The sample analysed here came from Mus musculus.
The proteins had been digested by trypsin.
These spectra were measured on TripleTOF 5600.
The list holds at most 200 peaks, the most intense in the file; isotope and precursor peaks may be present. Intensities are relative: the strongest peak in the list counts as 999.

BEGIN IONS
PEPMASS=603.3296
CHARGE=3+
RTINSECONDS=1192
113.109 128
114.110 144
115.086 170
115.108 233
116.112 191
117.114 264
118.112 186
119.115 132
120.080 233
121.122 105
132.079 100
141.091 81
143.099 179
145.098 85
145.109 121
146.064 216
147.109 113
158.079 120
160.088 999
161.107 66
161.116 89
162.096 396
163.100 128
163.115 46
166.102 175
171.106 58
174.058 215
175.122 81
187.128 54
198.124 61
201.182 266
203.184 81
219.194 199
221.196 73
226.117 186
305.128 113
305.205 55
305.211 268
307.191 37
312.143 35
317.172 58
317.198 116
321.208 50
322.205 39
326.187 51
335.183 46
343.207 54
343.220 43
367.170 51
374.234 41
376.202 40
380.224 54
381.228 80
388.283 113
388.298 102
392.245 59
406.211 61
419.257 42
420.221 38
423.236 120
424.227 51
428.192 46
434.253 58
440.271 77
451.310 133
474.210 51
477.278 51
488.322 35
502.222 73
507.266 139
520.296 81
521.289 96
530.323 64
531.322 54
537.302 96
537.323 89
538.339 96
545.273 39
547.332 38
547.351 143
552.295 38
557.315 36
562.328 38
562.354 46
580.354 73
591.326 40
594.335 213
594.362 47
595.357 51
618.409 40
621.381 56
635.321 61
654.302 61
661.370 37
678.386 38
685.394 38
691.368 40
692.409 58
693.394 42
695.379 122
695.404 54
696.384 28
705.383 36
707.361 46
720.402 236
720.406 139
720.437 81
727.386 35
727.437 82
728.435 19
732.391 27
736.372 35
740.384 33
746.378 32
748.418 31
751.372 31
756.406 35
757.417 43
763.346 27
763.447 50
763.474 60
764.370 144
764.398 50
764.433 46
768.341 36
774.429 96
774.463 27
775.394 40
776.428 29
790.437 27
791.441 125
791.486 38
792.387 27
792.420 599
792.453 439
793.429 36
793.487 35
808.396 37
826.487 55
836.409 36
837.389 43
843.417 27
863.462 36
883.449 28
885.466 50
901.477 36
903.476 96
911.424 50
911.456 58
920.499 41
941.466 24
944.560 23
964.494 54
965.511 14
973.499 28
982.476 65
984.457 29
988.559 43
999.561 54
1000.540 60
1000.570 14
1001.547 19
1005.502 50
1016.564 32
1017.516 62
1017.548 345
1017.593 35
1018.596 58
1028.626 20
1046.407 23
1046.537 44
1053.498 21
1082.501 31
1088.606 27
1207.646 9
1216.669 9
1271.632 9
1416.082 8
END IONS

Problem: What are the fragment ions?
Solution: 175.122 y1 +R, 343.207 y3 +PA, 537.323 y5 +PP, 594.335 y6 +G, 695.379 y7 +T, 920.499 y9 +QP, 1017.548 y10 +P, 174.058 b1 +[Acetyl]-M, 720.402 b3 +NK[iTRAQ8plex], 791.441 b4 +A, 1016.564 b6 +PQ, 557.315 b7^2 +P, 326.187 y3-17, 423.236 y4-17, 520.296 y5-17, 774.429 y8-18, 903.476 y9-17, 146.064 a1, 692.409 a3, 763.447 a4, 988.559 a6, 305.211 tag ion, 113.109 reporter, 114.110 reporter, 115.108 reporter, 116.112 reporter, 117.114 reporter, 118.112 reporter, 119.115 reporter, 121.122 reporter, 696.384 y7+i

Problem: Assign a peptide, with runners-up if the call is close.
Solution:
1. [Acetyl]-MNK[iTRAQ8plex]APQPTGPPPAR [99%]

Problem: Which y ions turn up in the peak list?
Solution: y1, y3, y5, y6, y7, y9 and y10.

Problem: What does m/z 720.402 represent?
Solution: At m/z 720.402 the ion is b3, which denotes the first 3 residues (MNK), charge 1+.

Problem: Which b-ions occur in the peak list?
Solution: b1, b3, b4, b6 and b7.

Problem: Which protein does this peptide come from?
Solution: Eukaryotic translation initiation factor 4 gamma 1 (Eif4g1, Q6NZJ6), residues 1 to 14.